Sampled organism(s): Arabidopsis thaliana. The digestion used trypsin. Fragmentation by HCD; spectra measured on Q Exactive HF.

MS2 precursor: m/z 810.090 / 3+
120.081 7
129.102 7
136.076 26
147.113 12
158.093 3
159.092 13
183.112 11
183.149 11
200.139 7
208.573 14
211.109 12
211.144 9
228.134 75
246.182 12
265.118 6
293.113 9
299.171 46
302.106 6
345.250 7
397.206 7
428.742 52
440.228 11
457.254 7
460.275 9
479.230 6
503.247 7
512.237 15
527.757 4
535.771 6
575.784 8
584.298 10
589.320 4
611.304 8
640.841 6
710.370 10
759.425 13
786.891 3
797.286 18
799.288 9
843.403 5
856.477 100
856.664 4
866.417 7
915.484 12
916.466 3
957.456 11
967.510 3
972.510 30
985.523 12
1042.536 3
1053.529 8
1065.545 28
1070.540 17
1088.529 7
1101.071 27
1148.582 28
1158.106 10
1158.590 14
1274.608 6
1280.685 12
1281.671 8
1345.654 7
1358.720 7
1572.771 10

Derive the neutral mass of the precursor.
2427.248 Da, found by subtracting 1.00728 from the m/z and multiplying the difference by 3.

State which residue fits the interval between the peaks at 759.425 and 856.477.
The gap comes to 97.052. The residue that fits is proline (P), residue mass 97.053.

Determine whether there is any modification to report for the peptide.
No, none to report.

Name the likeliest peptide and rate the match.
INAWNSDRLPIYEPGLEDVVK
Chance of being right: 99%
Other contenders: none found

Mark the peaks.
y1-H2O (129.102), immonium Y (136.076), y1 (147.113), immonium W (159.092), int(LP-CO) (183.149), a2 (200.139), b2-NH3 (211.109), int(LP) (211.144), b2 (228.134), y2 (246.182), int(YE-CO) (265.118), int(YE) (293.113), b3 (299.171), y3 (345.250), int(EPGL) (397.206), y8 2+ (428.742), y4 (460.275), b8 2+ (479.230), int(PIYE) (503.247), int(PGLED) (512.237), b9 2+ (535.771), b10-NH3 2+ (575.784), b10 2+ (584.298), y5 (589.320), int(PGLEDV) (611.304), b11 2+ (640.841), y7 (759.425), b13 2+ (786.891), y8 (856.477), y16 2+ (915.484), b8 (957.456), y9-H2O (967.510), y17 2+ (972.510), y9 (985.523), a9 (1042.536), y18 2+ (1065.545), b9 (1070.540), y19 2+ (1101.071), y10 (1148.582), b11 (1280.685), y12 (1358.720), b13 (1572.771)

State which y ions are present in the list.
y1, y2, y3, y4, y5, y7, y8, y9, y10, y12, y16, y17, y18 and y19.